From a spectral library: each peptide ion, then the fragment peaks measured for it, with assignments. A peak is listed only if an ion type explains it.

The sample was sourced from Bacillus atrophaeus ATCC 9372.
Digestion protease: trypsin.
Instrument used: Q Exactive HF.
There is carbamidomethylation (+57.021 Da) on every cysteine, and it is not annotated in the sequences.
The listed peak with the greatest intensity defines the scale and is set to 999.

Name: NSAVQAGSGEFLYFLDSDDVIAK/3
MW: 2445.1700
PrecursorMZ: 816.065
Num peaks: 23
201.123 112 y2-NH3
202.082 281 b2
218.149 187 y2
229.117 111 int LD
233.164 226 int FL-CO
245.126 185 a3
261.158 129 int FL
273.118 478 b3
331.234 209 y3
372.187 158 b4
417.161 112 int SDDV
433.118 120 int DSDD
545.328 155 y5
571.278 120 b6
747.388 413 y7
862.413 999 y8
901.392 371 b10
975.494 704 y9
1048.463 318 b11
1122.561 570 y10
1143.542 126 b12-H2O
1161.551 225 b12
1285.623 371 y11
How sure: 0.99

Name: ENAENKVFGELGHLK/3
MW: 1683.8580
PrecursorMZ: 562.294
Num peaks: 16
120.081 910 F immonium
129.102 999 y1-H2O
130.086 300 y1-NH3
147.112 341 y1
187.071 170 int GE
226.082 249 b2-H2O
243.144 157 int NK
244.092 179 b2
260.197 155 y2
297.118 239 b3-H2O
454.276 268 y4
567.359 270 y5
753.426 715 y7
767.367 180 b7-H2O
900.490 740 y8
999.562 227 y9
How sure: 0.99